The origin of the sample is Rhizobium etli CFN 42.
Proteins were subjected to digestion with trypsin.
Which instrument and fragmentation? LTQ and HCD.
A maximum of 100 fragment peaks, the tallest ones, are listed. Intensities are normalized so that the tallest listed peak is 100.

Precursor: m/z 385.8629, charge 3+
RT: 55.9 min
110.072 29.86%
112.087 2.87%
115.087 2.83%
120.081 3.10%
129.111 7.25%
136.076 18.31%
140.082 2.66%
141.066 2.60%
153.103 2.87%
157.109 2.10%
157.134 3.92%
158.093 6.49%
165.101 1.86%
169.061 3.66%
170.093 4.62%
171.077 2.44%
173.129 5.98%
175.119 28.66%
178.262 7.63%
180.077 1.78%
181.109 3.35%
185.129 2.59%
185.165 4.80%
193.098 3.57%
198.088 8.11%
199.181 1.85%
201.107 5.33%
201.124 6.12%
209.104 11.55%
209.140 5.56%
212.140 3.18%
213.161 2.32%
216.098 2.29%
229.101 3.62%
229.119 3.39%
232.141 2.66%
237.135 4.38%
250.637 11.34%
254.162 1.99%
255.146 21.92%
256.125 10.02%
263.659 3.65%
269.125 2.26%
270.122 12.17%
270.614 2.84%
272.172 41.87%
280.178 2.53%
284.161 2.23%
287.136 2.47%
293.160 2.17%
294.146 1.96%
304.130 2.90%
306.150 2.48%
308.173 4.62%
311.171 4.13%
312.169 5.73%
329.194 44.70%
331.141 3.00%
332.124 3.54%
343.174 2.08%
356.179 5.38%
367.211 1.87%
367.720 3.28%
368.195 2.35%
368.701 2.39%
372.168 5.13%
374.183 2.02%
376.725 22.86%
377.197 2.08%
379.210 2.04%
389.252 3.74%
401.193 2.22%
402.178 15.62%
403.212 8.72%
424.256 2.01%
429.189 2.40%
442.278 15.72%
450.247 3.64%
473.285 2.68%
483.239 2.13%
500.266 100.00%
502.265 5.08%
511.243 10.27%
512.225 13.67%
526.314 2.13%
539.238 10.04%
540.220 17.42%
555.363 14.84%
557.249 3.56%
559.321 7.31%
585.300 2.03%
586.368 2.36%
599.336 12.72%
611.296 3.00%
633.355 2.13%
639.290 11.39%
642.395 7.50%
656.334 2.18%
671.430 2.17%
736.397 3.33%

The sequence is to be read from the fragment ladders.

The precursor ion at m/z 385.8629 carries charge 3+, so its neutral mass is 1154.567 Da.

y series, read from the C-terminus, beginning at water plus a proton (19.018):
y1 175.119: +156.101 = R
y2 272.172: +97.053 = P
y3 403.212: +131.040 = M
y4 500.266: +97.054 = P
y5 599.336: +99.070 = V
y6 736.397: +137.061 = H
End of the y ladder to MH+: 419.18 = unidentified residues

Result: {419.18}HVPMPR, incomplete where a mass is shown.

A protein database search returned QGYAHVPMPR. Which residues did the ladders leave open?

The gap of 419.18 is QGYA, calculated 419.180.
The peptide's calculated mass is 1154.565 Da.

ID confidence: 99%
Fragment assignments: [(500.266, "y4"), (272.172, "y2"), (110.072, "imm. H"), (175.119, "y1"), (255.146, "y2-NH3"), (136.076, "imm. Y"), (540.220, "b5-NH3"), (402.178, "b4-H2O"), (599.336, "y5"), (270.122, "b5-H2O 2+"), (209.104, "int AH"), (639.290, "b6-NH3"), (250.637, "y4 2+"), (539.238, "b5-H2O"), (403.212, "y3"), (158.093, "a2"), (209.140, "int HV-CO"), (201.107, "int PM-CO"), (372.168, "int YAH"), (308.173, "int AHV"), (237.135, "int HV"), (169.061, "b2-NH3"), (229.101, "int PM"), (557.249, "b5"), (332.124, "b3-NH3"), (181.109, "int AH-CO"), (736.397, "y6"), (331.141, "b3-H2O"), (112.087, "imm. R-NH3"), (270.614, "b5-NH3 2+"), (429.189, "int GYAH"), (368.701, "y6 2+"), (483.239, "y4-NH3"), (157.109, "y1-H2O"), (343.174, "y9 3+"), (254.162, "y2-H2O")]